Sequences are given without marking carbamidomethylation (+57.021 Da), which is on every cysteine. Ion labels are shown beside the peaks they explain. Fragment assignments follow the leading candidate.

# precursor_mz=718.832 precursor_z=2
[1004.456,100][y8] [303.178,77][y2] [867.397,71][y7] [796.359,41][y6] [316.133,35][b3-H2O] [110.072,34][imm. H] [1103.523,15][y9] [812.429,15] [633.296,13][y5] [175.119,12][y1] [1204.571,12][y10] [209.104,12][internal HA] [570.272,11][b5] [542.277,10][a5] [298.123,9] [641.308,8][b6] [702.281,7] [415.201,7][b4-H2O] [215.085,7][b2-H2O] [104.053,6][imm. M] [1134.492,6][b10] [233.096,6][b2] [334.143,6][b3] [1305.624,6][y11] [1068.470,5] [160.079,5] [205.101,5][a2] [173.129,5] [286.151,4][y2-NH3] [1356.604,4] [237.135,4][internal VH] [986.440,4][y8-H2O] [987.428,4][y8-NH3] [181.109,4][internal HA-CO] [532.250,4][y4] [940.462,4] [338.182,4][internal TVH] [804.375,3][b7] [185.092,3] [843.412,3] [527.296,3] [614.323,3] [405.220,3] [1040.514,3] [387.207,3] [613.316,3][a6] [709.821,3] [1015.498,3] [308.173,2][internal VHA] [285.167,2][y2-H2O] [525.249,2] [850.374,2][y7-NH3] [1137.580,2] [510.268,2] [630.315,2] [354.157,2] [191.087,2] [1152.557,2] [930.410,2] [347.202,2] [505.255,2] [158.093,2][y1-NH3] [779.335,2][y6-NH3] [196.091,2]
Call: MTTVHAYTNDQR - confident
Molecular formula: C59H93N19O21S
Backbone bonds with an ion: 10 of 11
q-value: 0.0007
Taxon: Streptomyces rimosus
Peptide ends: one end was not made by the enzyme
Residues the ladder does not order: N9-D10

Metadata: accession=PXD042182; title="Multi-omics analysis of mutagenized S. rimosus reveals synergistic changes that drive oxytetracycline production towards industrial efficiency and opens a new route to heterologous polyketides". The sample was obtained from Streptomyces rimosus subsp. rimosus. Experimental condition: material: cells. The sample was digested using trypsin. The mass spectrometer used for acquisition was Q Exactive HF. These are deconvoluted peaks, so an ion of higher charge, the precursor included, can appear at its 1+ m/z.